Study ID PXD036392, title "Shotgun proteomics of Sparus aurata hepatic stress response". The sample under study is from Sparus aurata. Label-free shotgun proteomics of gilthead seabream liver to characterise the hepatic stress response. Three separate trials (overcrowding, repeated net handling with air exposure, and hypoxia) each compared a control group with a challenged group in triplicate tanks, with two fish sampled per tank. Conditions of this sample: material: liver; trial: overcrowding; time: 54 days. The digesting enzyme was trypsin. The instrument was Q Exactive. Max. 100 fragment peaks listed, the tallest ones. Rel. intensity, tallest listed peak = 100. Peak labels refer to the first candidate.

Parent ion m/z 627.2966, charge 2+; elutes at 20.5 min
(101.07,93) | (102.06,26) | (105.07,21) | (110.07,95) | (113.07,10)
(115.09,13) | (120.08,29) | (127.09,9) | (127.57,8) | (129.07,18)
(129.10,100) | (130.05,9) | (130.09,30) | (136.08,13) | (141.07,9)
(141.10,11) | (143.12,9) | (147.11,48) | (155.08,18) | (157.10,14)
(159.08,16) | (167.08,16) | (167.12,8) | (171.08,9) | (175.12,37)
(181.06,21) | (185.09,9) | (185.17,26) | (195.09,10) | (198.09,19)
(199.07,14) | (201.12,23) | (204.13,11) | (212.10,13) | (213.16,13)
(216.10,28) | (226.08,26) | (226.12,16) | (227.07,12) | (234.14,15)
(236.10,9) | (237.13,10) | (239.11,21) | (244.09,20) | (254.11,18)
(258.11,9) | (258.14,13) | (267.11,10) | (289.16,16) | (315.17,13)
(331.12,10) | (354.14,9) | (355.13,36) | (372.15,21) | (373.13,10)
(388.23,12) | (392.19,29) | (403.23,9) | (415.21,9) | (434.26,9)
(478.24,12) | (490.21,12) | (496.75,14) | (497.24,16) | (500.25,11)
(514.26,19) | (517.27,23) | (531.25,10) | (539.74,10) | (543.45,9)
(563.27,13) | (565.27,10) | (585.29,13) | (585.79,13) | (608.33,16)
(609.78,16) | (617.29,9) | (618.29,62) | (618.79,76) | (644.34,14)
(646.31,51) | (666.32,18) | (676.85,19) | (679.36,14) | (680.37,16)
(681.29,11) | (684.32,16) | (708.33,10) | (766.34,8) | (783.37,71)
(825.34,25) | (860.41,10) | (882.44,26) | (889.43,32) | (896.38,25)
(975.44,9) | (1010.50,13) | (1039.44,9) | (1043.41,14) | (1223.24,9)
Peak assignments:
| m/z | ion |
|---|---|
| 175.12 | y1 +R |
| 289.16 | y2 +N |
| 388.23 | y3 +V |
| 517.27 | y4 +E |
| 646.31 | y5 +E |
| 783.37 | y6 +H |
| 392.19 | y6²⁺ |
| 882.44 | y7 +V |
| 1010.50 | y8 +Q |
| 563.27 | y9²⁺ +D |
| 244.09 | b2 +QD |
| 372.15 | b3 +Q |
| 500.25 | y4-NH3 |
| 766.34 | y6-NH3 |
| 496.75 | y8-H2O²⁺ |
| 497.24 | y8-NH3²⁺ |
| 226.08 | b2-H2O |
| 227.07 | b2-NH3 |
| 354.14 | b3-H2O |
| 355.13 | b3-NH3 |
| 101.07 | a1 |
| 216.10 | a2 |
| 618.29 | precursor-H2O²⁺ |
| 618.79 | precursor-NH3²⁺ |
| 237.13 | internal VH |
| 239.11 | internal HE-CO |
| 267.11 | internal HE |
| 102.06 | imm E |
| 110.07 | imm H |
Candidate peptides: {"QDQVHEEVNR": "99%"}
Mods: none
Chemical formula: C50H80N18O20
Intensity explained: 44%
Cleavages seen: 9 of 9
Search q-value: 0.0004
Order not fixed by the main ion series: none